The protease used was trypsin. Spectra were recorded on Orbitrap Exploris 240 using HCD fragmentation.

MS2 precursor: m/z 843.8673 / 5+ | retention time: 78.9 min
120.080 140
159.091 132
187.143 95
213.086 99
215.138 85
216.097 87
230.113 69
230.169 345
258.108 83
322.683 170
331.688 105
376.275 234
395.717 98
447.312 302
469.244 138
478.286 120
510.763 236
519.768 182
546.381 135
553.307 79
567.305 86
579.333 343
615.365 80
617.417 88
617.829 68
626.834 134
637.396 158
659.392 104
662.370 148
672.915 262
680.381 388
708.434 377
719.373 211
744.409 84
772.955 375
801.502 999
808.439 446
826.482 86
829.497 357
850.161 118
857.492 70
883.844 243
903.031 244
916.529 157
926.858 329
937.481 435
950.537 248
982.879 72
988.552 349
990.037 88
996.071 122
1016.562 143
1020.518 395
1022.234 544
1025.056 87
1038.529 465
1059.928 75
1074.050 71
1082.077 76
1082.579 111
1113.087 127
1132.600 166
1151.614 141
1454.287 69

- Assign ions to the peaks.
  immonium F 120.080
immonium W 159.091
internal TI-CO 187.143
internal DP 213.086
internal TI 215.138
internal TN 216.097
internal TQ 230.113
tag ion 230.169
internal QE 258.108
y1 376.275
y2 447.312
b2 478.286
y3 546.381
b3 579.333
internal AAK[+229.1629]D 615.365
y4 617.417
y8²⁺ 637.396
internal ETAK[+229.1629] 659.392
b4-H2O 662.370
y9²⁺ 672.915
b4 680.381
y10²⁺ 708.434
y11²⁺ 772.955
y6 801.502
b5 808.439
y16³⁺ 826.482
y12²⁺ 829.497
y17³⁺ 850.161
y18³⁺ 883.844
y13²⁺ 903.031
y7 916.529
y19³⁺ 926.858
b6 937.481
y20³⁺ 950.537
y21³⁺ 988.552
y14²⁺ 996.071
b7-H2O 1020.518
y22³⁺ 1022.234
b7 1038.529
y23³⁺ 1059.928
b16²⁺ 1113.087
b8 1151.614

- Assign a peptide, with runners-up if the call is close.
  [+229.1629]-TFTTQETITNAETAK[+229.1629]EWFLEAAK[+229.1629]DPSAVAK[+229.1629]
Probability correct: 0.99

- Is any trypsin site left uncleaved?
  Yes: after K15 and K23 (2 in all).

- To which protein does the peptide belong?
  Glucose-6-phosphate isomerase (Gpi, P06745), residues 212 to 241 (shared; other genes: 1).

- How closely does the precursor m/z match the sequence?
  The m/z should be 843.8657 in theory, so the error is +1.9 ppm.

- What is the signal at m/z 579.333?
  The peak at m/z 579.333 is b3: the first 3 residues (TFT), charge 1+.